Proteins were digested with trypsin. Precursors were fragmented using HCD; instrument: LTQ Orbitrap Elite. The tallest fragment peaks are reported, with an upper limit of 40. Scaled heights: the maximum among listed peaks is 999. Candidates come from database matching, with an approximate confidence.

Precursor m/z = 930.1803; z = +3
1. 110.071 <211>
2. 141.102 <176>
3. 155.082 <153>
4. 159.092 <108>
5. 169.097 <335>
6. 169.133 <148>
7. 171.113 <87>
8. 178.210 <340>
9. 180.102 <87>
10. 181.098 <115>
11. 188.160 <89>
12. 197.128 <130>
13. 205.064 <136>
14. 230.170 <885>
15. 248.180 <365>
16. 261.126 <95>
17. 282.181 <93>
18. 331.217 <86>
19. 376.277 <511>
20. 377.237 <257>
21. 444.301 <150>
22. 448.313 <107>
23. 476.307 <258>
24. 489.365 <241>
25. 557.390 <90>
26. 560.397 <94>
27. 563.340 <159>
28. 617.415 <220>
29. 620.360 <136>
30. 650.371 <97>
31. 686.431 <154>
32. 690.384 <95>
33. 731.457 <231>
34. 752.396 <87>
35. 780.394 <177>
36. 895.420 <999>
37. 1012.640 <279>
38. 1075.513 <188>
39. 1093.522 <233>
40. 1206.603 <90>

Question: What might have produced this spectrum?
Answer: [+229.1629]-FVSGC[+57.0215]DPTIM[+15.9949]GIGPVPAINGALK[+229.1629]
Probability correct: 95%

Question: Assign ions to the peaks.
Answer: 895.420 (b(6)), 230.170 (tag ion), 376.277 (y(1)), 169.097 (PA internal), 1012.640 (y(8)), 476.307 (b(2)), 377.237 (b(1)), 489.365 (y(2)), 1093.522 (b(8)), 731.457 (y(5)), 617.415 (y(4)), 1075.513 (b(8)-H2O), 780.394 (b(5)), 141.102 (PA-CO internal), 563.340 (b(3)), 155.082 (GP internal), 169.133 (PV-CO internal), 620.360 (b(4)), 205.064 (M[+15.9949]G internal), 197.128 (PV internal), 448.313 (a(2)), 261.126 (IM[+15.9949] internal), 560.397 (y(3)), 282.181 (PAI internal), 1206.603 (b(9)), 171.113 (GI internal), 752.396 (a(5))

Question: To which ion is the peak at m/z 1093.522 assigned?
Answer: m/z 1093.522 is labelled b(8), which refers to the first 8 residues (FVSGCDPT), charge 1+.